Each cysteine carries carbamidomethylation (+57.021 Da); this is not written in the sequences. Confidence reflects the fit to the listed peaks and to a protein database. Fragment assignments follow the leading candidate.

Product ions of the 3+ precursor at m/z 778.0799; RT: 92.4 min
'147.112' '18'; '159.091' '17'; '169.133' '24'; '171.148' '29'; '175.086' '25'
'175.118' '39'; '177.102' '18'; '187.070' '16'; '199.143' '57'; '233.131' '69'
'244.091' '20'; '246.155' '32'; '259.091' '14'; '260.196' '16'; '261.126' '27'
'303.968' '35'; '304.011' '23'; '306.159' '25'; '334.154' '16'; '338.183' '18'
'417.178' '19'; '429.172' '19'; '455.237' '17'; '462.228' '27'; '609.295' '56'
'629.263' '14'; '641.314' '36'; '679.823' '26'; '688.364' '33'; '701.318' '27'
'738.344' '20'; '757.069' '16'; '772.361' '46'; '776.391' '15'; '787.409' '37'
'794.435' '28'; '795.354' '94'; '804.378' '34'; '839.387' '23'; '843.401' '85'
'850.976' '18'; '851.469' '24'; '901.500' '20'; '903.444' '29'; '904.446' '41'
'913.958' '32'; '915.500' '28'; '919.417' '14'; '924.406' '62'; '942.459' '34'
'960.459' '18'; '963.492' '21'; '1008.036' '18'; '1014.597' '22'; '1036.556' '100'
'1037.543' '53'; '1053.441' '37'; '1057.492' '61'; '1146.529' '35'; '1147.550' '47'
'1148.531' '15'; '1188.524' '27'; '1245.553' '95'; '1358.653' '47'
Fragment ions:
147.11 → y1
260.20 → y2
688.36 → y12^2
794.44 → y14^2
850.98 → y15^2
915.50 → y16^2
1008.04 → y18^2
1036.56 → y19^2
261.13 → b2
1147.55 → y10-H2O
1037.54 → b10-NH3
963.49 → b18-H2O^2
233.13 → a2
Best hit: M(+15.99)LGGQEILVPLRDSMTVSELK - 0.90
Mods: oxidation on M1; Mass error: +0.0 ppm; Share of listed intensity explained: 23%; Bond coverage: 8 of 20; Protein: Ubiquitin-like protein ISG15 (ISG15, O02741); Location: 9-29; Protein's organism: Bos taurus; Residues the ladder does not order: M1-L2, G4-Q5, L8-V9, P10-E19
Looks chimeric with: AFVHWYVGEGMEEGEFSEAR (3+, m/z 777.34): y1 175.12, y2 246.16, b4 455.24, y4 462.23, y5 609.30, b5 641.31, y7 795.35, b6 804.38, b7 903.44, y8 924.41, y9 1053.44, b10 1146.53

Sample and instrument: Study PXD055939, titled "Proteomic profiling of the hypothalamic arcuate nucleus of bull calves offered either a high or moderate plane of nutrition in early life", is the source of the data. Sample from Bos taurus. Experimental condition: material: hypothalamic arcuate nucleus. The sample was digested using trypsin. Instrument: Q Exactive HF, HCD.